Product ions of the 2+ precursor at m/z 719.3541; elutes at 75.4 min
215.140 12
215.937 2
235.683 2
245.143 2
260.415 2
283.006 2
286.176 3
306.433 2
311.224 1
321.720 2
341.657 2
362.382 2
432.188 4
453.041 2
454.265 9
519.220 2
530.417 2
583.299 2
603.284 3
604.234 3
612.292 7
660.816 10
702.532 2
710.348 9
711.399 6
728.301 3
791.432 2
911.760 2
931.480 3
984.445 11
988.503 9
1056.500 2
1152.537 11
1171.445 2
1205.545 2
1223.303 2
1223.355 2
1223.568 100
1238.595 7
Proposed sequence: AQSYGGYKEPAAPV (prob. 0.99)
Formula: C65H96N16O21; Taxon: Homo sapiens; Observed mass: 1436.694 Da
Identified fragments:
y_2+ 215.14
y_3+ 286.18
b_4-H2O+ 432.19
y_5+ 454.27
y_6+ 583.30
b_12-H2O++ 603.28
b_12++ 612.29
b_13++ 660.82
parent-H2O++ 710.35
y_7+ 711.40
y_9+ 931.48
b_9+ 984.45
y_10+ 988.50
b_11+ 1152.54
b_12-H2O+ 1205.55
b_12+ 1223.57
y_12+ 1238.60

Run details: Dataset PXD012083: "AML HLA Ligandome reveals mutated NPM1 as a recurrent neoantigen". Species: Homo sapiens. The sample: material: peripheral blood mononuclear cells; clinical group: acute myeloid leukemia; extract: HLA-bound peptides (immunoprecipitation). Note that the peptides were measured with no protease digestion. How were the ions fragmented? By CID.